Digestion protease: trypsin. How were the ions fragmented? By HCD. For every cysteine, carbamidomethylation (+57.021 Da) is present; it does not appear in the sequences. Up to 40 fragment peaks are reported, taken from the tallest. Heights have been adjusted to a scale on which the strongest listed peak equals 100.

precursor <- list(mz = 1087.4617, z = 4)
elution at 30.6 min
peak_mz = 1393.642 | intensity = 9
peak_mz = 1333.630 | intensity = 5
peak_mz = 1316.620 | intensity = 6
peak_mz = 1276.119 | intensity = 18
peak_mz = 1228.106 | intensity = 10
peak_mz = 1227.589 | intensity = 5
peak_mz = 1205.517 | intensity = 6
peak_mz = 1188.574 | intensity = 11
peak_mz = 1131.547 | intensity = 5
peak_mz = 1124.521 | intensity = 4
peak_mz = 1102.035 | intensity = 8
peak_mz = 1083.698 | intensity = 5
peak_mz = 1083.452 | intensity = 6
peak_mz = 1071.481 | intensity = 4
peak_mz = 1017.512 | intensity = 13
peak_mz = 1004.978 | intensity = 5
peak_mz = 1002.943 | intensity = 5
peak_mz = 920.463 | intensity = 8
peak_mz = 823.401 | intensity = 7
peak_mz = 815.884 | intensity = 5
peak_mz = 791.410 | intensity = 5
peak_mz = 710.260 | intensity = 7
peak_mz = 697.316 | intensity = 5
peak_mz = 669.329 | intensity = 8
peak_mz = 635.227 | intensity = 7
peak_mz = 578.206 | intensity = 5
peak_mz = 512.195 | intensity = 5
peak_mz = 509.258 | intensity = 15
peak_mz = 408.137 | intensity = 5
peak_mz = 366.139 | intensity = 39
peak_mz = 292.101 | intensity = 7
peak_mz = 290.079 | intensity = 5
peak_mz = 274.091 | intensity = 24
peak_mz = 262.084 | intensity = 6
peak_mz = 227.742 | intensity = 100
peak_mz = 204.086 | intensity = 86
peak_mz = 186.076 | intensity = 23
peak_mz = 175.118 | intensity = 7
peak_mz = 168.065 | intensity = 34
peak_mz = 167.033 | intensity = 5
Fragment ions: 175.118 y1; 1124.521 y10; 1393.642 y13; 697.316 y13²⁺; 1002.943 y18²⁺; 290.079 b2; 262.084 a2
Interpretation: CENQTTCNEATQSSCSQLKDPYDVHPGDQSDSNASFLR [low, 60%]
Precursor neutral mass: 4345.818 Da